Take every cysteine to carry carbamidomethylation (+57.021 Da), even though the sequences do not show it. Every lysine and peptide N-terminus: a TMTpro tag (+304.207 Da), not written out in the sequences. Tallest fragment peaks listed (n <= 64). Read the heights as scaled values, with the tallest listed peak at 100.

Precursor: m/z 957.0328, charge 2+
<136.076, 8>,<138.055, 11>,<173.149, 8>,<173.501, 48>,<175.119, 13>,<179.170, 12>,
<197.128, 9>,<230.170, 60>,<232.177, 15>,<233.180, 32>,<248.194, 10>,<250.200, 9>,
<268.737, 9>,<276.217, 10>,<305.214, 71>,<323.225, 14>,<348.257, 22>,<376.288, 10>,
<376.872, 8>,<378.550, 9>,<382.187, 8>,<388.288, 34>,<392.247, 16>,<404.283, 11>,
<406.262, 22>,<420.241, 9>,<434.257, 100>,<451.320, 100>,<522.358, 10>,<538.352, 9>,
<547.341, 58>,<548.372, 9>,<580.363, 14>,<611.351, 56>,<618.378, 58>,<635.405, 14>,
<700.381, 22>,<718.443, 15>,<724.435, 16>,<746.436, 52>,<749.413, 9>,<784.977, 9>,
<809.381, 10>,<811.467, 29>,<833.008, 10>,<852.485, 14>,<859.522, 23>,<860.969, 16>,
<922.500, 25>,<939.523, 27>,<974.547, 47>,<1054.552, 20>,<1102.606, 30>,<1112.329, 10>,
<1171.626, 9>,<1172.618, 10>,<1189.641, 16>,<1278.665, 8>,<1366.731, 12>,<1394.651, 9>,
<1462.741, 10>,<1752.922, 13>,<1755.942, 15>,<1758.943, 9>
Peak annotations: 305.214 is intact tag, 406.262 is a1+, 434.257 is b1+, 451.320 is y1+, 547.341 is b2+, 611.351 is y2+, 618.378 is b3+, 718.443 is a4+, 724.435 is y3+, 746.436 is b4+, 811.467 is y4+, 859.522 is b5+, 922.500 is y5-NH3+, 939.523 is y5+, 974.547 is b6+, 1054.552 is y6+, 1102.606 is b7+, 1171.626 is b8-H2O+, 1172.618 is b8-NH3+, 1189.641 is b8+, 1278.665 is y8-NH3+, 1366.731 is y9+, 1462.741 is b10+
Sequence: ELAQLDQSICK [99%]
Calculated mass: 1912.0585 Da
Error: -3.9 ppm
Matched intensity: 58%
Bond coverage: 10 of 10
Source protein: Divergent protein kinase domain 2A (Dipk2a, A0A0G2K1M5)
Residues: 117-127
Measured neutral mass: 1912.051 Da
Residues the ladder does not order: none

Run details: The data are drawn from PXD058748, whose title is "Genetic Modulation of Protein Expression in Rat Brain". Source species: Rattus norvegicus. Experimental condition: material: whole brain. Proteolysis was carried out with trypsin. How were the spectra acquired? On Orbitrap Fusion, using HCD.